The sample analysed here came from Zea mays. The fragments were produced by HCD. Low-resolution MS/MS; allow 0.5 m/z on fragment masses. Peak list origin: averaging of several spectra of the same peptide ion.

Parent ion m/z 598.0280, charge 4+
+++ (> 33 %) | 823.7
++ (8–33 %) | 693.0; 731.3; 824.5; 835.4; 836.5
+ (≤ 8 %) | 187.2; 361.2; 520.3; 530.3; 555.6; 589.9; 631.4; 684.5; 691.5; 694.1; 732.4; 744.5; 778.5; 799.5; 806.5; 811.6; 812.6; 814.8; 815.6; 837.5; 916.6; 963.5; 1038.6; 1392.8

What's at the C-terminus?
R, arginine.

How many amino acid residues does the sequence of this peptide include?
A total of 21 residues.

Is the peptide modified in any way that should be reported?
No, nothing to report.

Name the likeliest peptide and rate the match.
1. VVDDEADPRPQGFKGEEEESR	0.99

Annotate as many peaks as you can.
823.7 -> y14^2; 835.4 -> y7; 731.3 -> y19^3; 693.0 -> y18^3; 836.5 -> y7 M+1; 806.5 -> b15^2; 520.3 -> y4; 963.5 -> y8; 778.5 -> y6; 1038.6 -> y18^2; 916.6 -> y16^2; 1392.8 -> y12; 744.5 -> b7

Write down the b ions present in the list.
b7 and b15.